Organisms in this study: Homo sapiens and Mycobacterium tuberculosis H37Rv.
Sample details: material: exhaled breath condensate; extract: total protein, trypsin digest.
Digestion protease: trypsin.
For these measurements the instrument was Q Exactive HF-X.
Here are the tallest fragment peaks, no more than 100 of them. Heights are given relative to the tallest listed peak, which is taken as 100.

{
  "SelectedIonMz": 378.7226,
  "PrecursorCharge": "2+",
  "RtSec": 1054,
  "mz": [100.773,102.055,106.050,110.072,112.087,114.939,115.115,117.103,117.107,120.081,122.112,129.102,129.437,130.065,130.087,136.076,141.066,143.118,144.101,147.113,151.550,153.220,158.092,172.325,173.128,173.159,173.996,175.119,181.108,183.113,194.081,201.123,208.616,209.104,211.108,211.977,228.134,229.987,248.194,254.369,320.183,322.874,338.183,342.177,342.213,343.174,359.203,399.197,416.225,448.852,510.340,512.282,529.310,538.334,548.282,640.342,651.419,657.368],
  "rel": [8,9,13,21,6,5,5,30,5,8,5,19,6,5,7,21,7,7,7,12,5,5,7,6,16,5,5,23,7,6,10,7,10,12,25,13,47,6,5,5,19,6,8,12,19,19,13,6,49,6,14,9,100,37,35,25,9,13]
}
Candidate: VQLGPSR
P(correct): 98%
Other contenders: none
Modifications: none
Precursor mass error: +2.2 ppm
Matched intensity: 44%
Backbone bonds with an ion: 5 of 6
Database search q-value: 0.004
Protein's organism: Mycobacterium tuberculosis
Assignments: imm. R-NH3 112.087 | y1-NH3 158.092 | y1 175.119 | y4(2+) 208.616 | b2-NH3 211.108 | b2 228.134 | y6-H2O(2+) 320.183 | y3-NH3 342.177 | y3 359.203 | y4-NH3 399.197 | y4 416.225 | y5-NH3 512.282 | y5 529.310 | y6-NH3 640.342 | y6 657.368